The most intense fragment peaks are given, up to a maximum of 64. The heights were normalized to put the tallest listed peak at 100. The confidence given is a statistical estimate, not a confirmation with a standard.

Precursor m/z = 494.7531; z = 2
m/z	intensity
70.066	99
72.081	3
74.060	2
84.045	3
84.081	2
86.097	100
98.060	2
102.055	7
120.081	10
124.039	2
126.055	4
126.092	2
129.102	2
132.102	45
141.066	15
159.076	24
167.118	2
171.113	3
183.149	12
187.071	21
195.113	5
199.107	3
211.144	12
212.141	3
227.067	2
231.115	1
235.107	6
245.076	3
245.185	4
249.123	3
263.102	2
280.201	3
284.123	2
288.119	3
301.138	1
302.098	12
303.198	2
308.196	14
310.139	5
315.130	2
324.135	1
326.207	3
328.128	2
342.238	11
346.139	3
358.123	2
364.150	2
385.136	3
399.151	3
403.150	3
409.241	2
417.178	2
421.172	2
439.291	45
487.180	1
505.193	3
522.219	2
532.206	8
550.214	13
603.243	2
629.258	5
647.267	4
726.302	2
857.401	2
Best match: GEDFTPPIL
Est. probability: 98%
Modifications: none; Mass error: +0.3 ppm; Bonds covered: 6 of 8; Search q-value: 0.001; Source protein: Hepatocyte nuclear factor 1-alpha (HNF1A, P20823); Residues: 78-86; Precursor neutral mass: 987.492 Da; Stretches of unproven order: G1-E2, F4-T5
Fragment matches:
ion	m/z
immonium P	70.066
immonium T	74.060
immonium E-H2O	84.045
immonium L/I	86.097
immonium E	102.055
immonium F	120.081
y1	132.102
a2	159.076
int. PP-CO	167.118
int. TP-CO	171.113
int. PI-CO	183.149
b2	187.071
int. PP	195.113
int. TP	199.107
int. PI	211.144
int. ED-H2O	227.067
int. FT-H2O	231.115
int. DF-CO	235.107
int. ED	245.076
y2	245.185
int. FT	249.123
int. DF	263.102
b3	302.098
int. PPI	308.196
y3	342.238
int. DFT-H2O	346.139
int. DFT	364.150
int. TPPI	409.241
y4	439.291
a5	522.219
b5-H2O	532.206
b5	550.214
b6-H2O	629.258
b6	647.267
b7-H2O	726.302
b8	857.401

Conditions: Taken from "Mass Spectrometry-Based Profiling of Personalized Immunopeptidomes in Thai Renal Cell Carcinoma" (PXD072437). In terms of species, the sample is from Homo sapiens. No enzymatic digestion preceded the measurement of these peptides. The experiment used Q Exactive HF as its mass spectrometer.